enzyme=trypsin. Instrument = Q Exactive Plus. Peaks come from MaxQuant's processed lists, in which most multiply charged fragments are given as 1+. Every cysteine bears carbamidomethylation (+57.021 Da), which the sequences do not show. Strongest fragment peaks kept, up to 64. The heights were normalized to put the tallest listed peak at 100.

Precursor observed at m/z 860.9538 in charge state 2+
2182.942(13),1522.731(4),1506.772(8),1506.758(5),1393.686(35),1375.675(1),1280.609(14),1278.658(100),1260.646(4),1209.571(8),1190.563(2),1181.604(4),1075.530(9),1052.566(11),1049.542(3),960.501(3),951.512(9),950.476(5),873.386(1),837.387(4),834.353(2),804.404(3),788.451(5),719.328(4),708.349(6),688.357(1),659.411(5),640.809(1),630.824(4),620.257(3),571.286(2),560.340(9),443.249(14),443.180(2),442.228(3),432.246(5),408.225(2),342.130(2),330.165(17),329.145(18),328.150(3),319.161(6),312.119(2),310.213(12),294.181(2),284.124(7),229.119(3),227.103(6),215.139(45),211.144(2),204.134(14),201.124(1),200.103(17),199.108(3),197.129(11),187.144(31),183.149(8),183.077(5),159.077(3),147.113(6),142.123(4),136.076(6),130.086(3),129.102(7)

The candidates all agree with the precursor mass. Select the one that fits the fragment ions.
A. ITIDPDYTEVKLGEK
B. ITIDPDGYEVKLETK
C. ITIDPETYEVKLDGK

ITIDPETYEVKLDGK, labeled C. Number of matched b and y ions: 8 for A, 8 for B and 16 for C.

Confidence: 0.99
Marked peaks:
y1-H2O: 129.102
y1-NH3: 130.086
imm Y: 136.076
y1: 147.113
a2: 187.144
b2-H2O: 197.129
PE-CO internal: 199.108
ID-CO internal: 201.124
y2: 204.134
b2: 215.139
PE internal: 227.103
ID internal: 229.119
b3-H2O: 310.213
y3: 319.161
PET internal: 328.150
TID internal: 330.165
DPE internal: 342.130
y4: 432.246
DPET internal: 443.180
b4: 443.249
y5: 560.340
PETYE internal: 620.257
y11-H2O^2+: 630.824
y6: 659.411
PETYEV internal: 719.328
y7: 788.451
y14^2+: 804.404
y8: 951.512
y9: 1052.566
y10: 1181.604
y11-H2O: 1260.646
y11: 1278.658
y12-H2O: 1375.675
y12: 1393.686
y13: 1506.772